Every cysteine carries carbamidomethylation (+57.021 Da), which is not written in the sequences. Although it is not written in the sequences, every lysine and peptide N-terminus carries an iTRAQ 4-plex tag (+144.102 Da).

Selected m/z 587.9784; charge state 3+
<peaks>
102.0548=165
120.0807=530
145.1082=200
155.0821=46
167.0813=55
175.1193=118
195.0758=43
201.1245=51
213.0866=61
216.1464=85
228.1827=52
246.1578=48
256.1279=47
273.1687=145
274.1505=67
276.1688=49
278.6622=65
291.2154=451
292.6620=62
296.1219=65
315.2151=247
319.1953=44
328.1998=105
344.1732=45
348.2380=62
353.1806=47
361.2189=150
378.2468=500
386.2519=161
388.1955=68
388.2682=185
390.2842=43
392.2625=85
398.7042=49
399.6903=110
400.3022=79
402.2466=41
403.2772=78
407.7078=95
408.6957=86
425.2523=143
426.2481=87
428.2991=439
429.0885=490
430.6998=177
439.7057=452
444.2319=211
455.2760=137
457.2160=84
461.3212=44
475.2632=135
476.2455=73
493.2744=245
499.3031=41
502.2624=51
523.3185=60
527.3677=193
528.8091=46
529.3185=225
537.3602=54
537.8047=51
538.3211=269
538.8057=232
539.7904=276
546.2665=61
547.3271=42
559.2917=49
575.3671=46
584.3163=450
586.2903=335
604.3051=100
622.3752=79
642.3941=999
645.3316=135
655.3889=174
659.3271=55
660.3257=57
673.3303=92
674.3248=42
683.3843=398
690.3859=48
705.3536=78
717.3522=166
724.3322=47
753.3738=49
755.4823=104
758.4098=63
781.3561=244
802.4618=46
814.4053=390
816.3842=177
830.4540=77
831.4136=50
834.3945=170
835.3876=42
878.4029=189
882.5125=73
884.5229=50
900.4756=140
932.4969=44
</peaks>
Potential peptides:
  AVLVDLEPGTM[Oxidation]DSVR (99%)
Calculated mass: 1760.9100 Da
Error: +1.9 ppm
Matched intensity: 33%
Backbone bonds with an ion: 12 of 14
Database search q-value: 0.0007
Order not fixed by the main ion series: T10-M11, S13-V14
Peak identities:
m/z 102.0548: imm(E)
m/z 145.1082: intact tag
m/z 175.1193: y1
m/z 216.1464: b1
m/z 256.1279: int PGT
m/z 315.2151: b2
m/z 361.2189: y3
m/z 400.3022: a3
m/z 407.7078: y8-CH4SO(2+)
m/z 428.2991: b3
m/z 430.6998: y8-H2O(2+)
m/z 439.7057: y8(2+)
m/z 476.2455: y4
m/z 527.3677: b4
m/z 642.3941: b5
m/z 717.3522: y7-CH4SO
m/z 724.3322: y6
m/z 755.4823: b6
m/z 781.3561: y7
m/z 814.4053: y8-CH4SO
m/z 878.4029: y8
m/z 884.5229: b7

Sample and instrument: Sample from Homo sapiens. Conditions of this sample: strain: HCT116; material: cells; extract: IMAC phosphopeptide enrichment; itraq mix: metastatic clone (116, 117) and non-metastatic parent clone (114, 115). The protein sample was treated with trypsin for digestion. Acquired on LTQ Orbitrap Velos.